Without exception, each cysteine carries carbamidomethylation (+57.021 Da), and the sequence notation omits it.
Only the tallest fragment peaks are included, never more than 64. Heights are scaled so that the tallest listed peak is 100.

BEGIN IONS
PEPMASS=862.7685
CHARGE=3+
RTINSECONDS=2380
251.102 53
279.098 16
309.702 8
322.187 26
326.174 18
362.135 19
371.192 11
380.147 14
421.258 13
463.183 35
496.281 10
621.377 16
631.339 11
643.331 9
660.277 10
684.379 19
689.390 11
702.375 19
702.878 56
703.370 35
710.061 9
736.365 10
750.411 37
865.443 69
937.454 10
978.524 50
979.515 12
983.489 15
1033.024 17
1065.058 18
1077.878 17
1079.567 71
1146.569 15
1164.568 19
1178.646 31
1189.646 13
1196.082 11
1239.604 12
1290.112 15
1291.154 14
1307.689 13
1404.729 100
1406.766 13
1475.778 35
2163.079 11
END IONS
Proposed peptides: {"DYTTPTATFIAPEVTLDESLVFR": "confident, 99%"}
Mods: none
Molecular formula: C118H180N26O39
Bonds covered: 13 of 22
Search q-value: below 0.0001
Source protein: Peptidase, M36 (Fungalysin) family (MXAN_3564, Q1D6G9)
Position in protein: 1328-1350
Neutral mass: 2585.284 Da
Fragment annotation:
322.187 → y2
421.258 → y3
621.377 → y5
750.411 → y6
865.443 → y7
978.524 → y8
1079.567 → y9
1178.646 → y10
1307.689 → y11
1404.729 → y12
702.878 → y12 2+
1475.778 → y13
279.098 → b2
380.147 → b3
362.135 → b3-H2O
463.183 → b4-H2O
1164.568 → b11-H2O
251.102 → a2
326.174 → internal PEV
371.192 → internal TPTA

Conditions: The material is from Myxococcus xanthus. The sample: material: cells; treatment: biotin 100 µM and cephalexin 35 µg/ml; time: 4 h; medium: 1% CTT liquid medium; extract: streptavidin enrichment of biotinylated proteins, on-bead tryptic digest. Digestion enzyme: trypsin. Instrument = Orbitrap Exploris 480; fragmentation = HCD.